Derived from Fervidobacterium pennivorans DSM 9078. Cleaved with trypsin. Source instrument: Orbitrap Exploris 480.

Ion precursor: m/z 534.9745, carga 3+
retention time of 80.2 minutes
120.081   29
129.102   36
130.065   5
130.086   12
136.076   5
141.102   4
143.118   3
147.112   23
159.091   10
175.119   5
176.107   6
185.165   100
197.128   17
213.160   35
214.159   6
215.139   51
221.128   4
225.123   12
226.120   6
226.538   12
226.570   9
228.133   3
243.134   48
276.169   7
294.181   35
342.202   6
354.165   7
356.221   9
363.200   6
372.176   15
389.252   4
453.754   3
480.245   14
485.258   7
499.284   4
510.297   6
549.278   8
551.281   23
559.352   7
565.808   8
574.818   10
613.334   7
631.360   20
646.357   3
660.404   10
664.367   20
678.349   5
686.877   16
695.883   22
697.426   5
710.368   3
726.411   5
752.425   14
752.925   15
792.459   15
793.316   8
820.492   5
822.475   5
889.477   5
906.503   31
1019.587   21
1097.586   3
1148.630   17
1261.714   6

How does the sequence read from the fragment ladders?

Precursor neutral mass is 1601.902 Da (m/z 534.9745, charge state 3+).

y series, reading in from the C-terminus, initial value water plus a proton (19.018):
y1 147.112: +128.094 = K
y2 294.181: +147.069 = F
y 480.245: +186.064 = a gap that fits W, or A + D, or E + G (order open)
y 551.281: +71.036 = A
y 664.367: +113.086 = L/I
y 792.459: +128.092 = K
y 906.503: +114.044 = N
y 1019.587: +113.084 = L/I
y 1148.630: +129.043 = E
y 1261.714: +113.084 = L/I
How far from the last y ion to MH+? 341.19 = an unresolved gap

b ions in order from the N-terminus, measured from a proton (1.007):
b2 213.160: +212.153 = a gap that fits L/I + V (order open)
b3 342.202: +129.042 = E

So far the sequence reads <gap 212.153>ELELNKLA<gap 186.064>FK, with masses in place of the unread parts. L stands for leucine or isoleucine, which have the same mass.

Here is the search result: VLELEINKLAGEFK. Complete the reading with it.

- VL: calculated 212.152, observed 212.153
- GE: calculated 186.064, observed 186.064
The whole peptide comes to 1601.903 Da, against 1601.902 measured.

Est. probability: 0.99
Annotated peaks:
y1	147.112
y2	294.181
y4	480.245
y5	551.281
y6	664.367
y7	792.459
y8	906.503
y8^2	453.754
y9	1019.587
y9^2	510.297
y10	1148.630
y10^2	574.818
y11	1261.714
y11^2	631.360
y12^2	695.883
y13^2	752.425
b2	213.160
b3	342.202
y1-H2O	129.102
y1-NH3	130.086
y2-H2O	276.169
y6-H2O	646.357
y8-NH3	889.477
y10-H2O^2	565.808
y12-H2O^2	686.877
a2	185.165
int(LE-CO)	215.139
int(LE-H2O)	225.123
int(IN)	228.133
int(LE)	243.134
int(ELE-H2O)	354.165
int(ELE)	372.176
int(LELE)	485.258
imm. F	120.081
y13^2 13C	752.925